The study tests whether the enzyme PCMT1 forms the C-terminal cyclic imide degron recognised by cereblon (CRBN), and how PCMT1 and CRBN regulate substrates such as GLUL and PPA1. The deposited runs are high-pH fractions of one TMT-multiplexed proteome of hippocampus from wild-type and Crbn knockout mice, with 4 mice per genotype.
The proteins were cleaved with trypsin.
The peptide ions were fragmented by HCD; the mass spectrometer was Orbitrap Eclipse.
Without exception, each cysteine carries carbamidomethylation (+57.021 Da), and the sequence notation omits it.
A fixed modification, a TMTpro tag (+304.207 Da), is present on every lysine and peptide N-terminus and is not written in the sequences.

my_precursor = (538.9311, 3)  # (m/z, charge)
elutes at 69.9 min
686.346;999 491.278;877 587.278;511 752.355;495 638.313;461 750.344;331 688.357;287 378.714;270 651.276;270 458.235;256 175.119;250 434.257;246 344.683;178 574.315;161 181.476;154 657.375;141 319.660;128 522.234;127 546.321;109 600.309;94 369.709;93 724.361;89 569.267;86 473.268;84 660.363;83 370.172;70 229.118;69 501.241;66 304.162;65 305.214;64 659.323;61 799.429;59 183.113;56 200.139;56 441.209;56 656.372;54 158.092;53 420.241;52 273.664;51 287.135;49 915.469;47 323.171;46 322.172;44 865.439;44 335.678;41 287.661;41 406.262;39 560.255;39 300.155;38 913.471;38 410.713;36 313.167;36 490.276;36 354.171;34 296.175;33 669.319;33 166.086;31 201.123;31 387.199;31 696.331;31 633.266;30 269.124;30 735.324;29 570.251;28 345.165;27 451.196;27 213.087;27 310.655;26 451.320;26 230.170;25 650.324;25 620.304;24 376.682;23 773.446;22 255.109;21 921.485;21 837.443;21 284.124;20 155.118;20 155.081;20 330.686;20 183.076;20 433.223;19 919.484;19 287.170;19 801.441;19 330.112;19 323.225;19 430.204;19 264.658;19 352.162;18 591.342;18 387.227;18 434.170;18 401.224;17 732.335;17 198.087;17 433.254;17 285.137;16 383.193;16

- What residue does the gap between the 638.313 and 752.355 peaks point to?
  Difference 114.042, in line with asparagine (N) (residue mass 114.043).

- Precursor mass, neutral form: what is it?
  Result 1613.771 Da; calc: (m/z − 1.00728) × 3.

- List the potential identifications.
  EGM(ox)NIVEAM(ox)ER [very high, 99%]

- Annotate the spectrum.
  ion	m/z
y1-17	158.092
y1	175.119
y2-17	287.135
int VEA	300.155
y2	304.162
intact tag	305.214
y3-64	387.199
a1	406.262
y3-17	434.170
b1	434.257
y3	451.196
y4-64	458.235
b2-18	473.268
b2	491.278
y4	522.234
b3-64	574.315
y5-64	587.278
b3-18	620.304
y5-18	633.266
b3	638.313
y5	651.276
y6-64	686.346
b4-64	688.357
a4	724.361
y6-18	732.335
b4-17	735.324
y6	750.344
b4	752.355
y7-64	799.429
b5-64	801.441
a5	837.443
b5	865.439
y8-64	913.471

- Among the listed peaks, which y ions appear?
  y1, y2, y3, y4, y5 and y6.